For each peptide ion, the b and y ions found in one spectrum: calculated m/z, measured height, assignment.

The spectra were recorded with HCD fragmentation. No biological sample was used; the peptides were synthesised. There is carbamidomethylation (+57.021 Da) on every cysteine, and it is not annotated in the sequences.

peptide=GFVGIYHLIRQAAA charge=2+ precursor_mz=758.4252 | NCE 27
peak_mz=161.092 | h=24 | label=y2
peak_mz=232.129 | h=12 | label=y3
peak_mz=361.187 | h=24 | label=b4
peak_mz=474.271 | h=15 | label=b5
peak_mz=516.289 | h=27 | label=y5
peak_mz=606.846 | h=44 | label=y11++
peak_mz=629.373 | h=22 | label=y6
peak_mz=637.334 | h=13 | label=b6
peak_mz=642.864 | h=40 | label=b11++
peak_mz=656.380 | h=32 | label=y12++
peak_mz=678.383 | h=90 | label=b12++
peak_mz=713.901 | h=100 | label=b13++
peak_mz=742.457 | h=27 | label=y7
peak_mz=774.393 | h=15 | label=b7
peak_mz=879.516 | h=49 | label=y8
peak_mz=887.477 | h=24 | label=b8
peak_mz=1042.579 | h=69 | label=y9
peak_mz=1212.685 | h=22 | label=y11

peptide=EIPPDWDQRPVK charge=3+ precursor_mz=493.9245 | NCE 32
peak_mz=147.113 | h=17 | label=y1
peak_mz=243.134 | h=30 | label=b2
peak_mz=246.181 | h=1 | label=y2
peak_mz=314.200 | h=25 | label=y5++
peak_mz=343.234 | h=5 | label=y3
peak_mz=464.754 | h=11 | label=y7++
peak_mz=522.267 | h=9 | label=y8++
peak_mz=570.793 | h=75 | label=y9++
peak_mz=619.320 | h=100 | label=y10++
peak_mz=627.394 | h=19 | label=y5
peak_mz=742.421 | h=5 | label=y6
peak_mz=928.500 | h=9 | label=y7
peak_mz=1043.527 | h=8 | label=y8
peak_mz=1140.580 | h=8 | label=y9

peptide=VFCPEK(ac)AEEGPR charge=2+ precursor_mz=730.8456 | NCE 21
peak_mz=247.144 | h=9 | label=b2
peak_mz=329.193 | h=4 | label=y3
peak_mz=407.175 | h=36 | label=b3
peak_mz=458.236 | h=2 | label=y4
peak_mz=527.762 | h=18 | label=y9++
peak_mz=587.278 | h=3 | label=y5
peak_mz=607.777 | h=100 | label=y10++
peak_mz=658.315 | h=7 | label=y6
peak_mz=681.311 | h=8 | label=y11++
peak_mz=803.376 | h=3 | label=b6
peak_mz=828.421 | h=3 | label=y7
peak_mz=874.413 | h=2 | label=b7
peak_mz=957.464 | h=2 | label=y8
peak_mz=1003.455 | h=1 | label=b8
peak_mz=1054.516 | h=64 | label=y9
peak_mz=1132.498 | h=2 | label=b9
peak_mz=1214.547 | h=13 | label=y10

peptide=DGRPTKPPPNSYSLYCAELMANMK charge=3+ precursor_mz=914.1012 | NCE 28
peak_mz=147.113 | h=60 | label=y1
peak_mz=329.157 | h=60 | label=b3
peak_mz=376.706 | h=40 | label=b7++
peak_mz=392.196 | h=40 | label=y3
peak_mz=425.233 | h=20 | label=b8++
peak_mz=463.233 | h=60 | label=y4
peak_mz=574.296 | h=40 | label=b11++
peak_mz=594.274 | h=40 | label=y5
peak_mz=655.352 | h=100 | label=b6
peak_mz=655.828 | h=60 | label=b12++
peak_mz=699.344 | h=80 | label=b13++
peak_mz=707.358 | h=40 | label=y6
peak_mz=755.886 | h=80 | label=b14++
peak_mz=836.400 | h=40 | label=y7
peak_mz=837.418 | h=100 | label=b15++
peak_mz=907.438 | h=60 | label=y8
peak_mz=917.433 | h=40 | label=b16++
peak_mz=952.952 | h=40 | label=b17++
peak_mz=994.949 | h=20 | label=y17++
peak_mz=1017.473 | h=80 | label=b18++
peak_mz=1043.476 | h=60 | label=y18++
peak_mz=1067.468 | h=60 | label=y9
peak_mz=1074.015 | h=40 | label=b19++
peak_mz=1230.532 | h=60 | label=y10

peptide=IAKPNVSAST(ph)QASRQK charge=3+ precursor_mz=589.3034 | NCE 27
peak_mz=147.113 | h=3 | label=y1
peak_mz=185.128 | h=5 | label=b2
peak_mz=295.174 | h=1 | label=y5++
peak_mz=313.223 | h=5 | label=b3
peak_mz=359.204 | h=5 | label=y6++
peak_mz=431.272 | h=1 | label=y3
peak_mz=434.748 | h=1 | label=b9++
peak_mz=518.305 | h=4 | label=y4
peak_mz=572.261 | h=2 | label=y10++
peak_mz=621.796 | h=2 | label=y11++
peak_mz=623.388 | h=1 | label=b6
peak_mz=710.420 | h=2 | label=b7
peak_mz=717.400 | h=3 | label=y6
peak_mz=727.343 | h=100 | label=y13++
peak_mz=781.457 | h=3 | label=b8
peak_mz=791.391 | h=19 | label=y14++
peak_mz=810.399 | h=1 | label=b15++
peak_mz=826.909 | h=13 | label=y15++
peak_mz=868.489 | h=2 | label=b9
peak_mz=1049.503 | h=1 | label=b10
peak_mz=1143.515 | h=1 | label=y10

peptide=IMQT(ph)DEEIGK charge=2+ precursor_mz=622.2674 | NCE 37
peak_mz=147.113 | h=53 | label=y1
peak_mz=204.134 | h=100 | label=y2
peak_mz=245.132 | h=11 | label=b2
peak_mz=317.218 | h=42 | label=y3
peak_mz=446.261 | h=19 | label=y4
peak_mz=575.304 | h=23 | label=y5
peak_mz=690.330 | h=35 | label=y6

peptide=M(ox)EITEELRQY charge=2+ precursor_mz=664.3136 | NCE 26
peak_mz=182.081 | h=8 | label=y1
peak_mz=277.085 | h=44 | label=b2
peak_mz=310.140 | h=3 | label=y2
peak_mz=390.169 | h=47 | label=b3
peak_mz=466.241 | h=14 | label=y3
peak_mz=491.217 | h=7 | label=b4
peak_mz=509.747 | h=3 | label=b8++
peak_mz=573.777 | h=9 | label=b9++
peak_mz=579.325 | h=14 | label=y4
peak_mz=620.260 | h=2 | label=b5
peak_mz=708.367 | h=18 | label=y5
peak_mz=749.302 | h=3 | label=b6
peak_mz=837.410 | h=33 | label=y6
peak_mz=862.386 | h=3 | label=b7
peak_mz=938.458 | h=100 | label=y7
peak_mz=1018.487 | h=7 | label=b8
peak_mz=1051.542 | h=53 | label=y8
peak_mz=1180.584 | h=7 | label=y9

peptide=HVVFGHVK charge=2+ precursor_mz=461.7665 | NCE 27
peak_mz=147.113 | h=14 | label=y1
peak_mz=237.135 | h=77 | label=b2
peak_mz=246.181 | h=15 | label=y2
peak_mz=336.203 | h=9 | label=b3
peak_mz=339.180 | h=52 | label=b6++
peak_mz=383.240 | h=4 | label=y3
peak_mz=388.714 | h=14 | label=b7++
peak_mz=440.262 | h=6 | label=y4
peak_mz=483.271 | h=2 | label=b4
peak_mz=540.293 | h=21 | label=b5
peak_mz=587.330 | h=16 | label=y5
peak_mz=677.352 | h=21 | label=b6
peak_mz=686.398 | h=100 | label=y6
peak_mz=776.420 | h=8 | label=b7
peak_mz=785.467 | h=37 | label=y7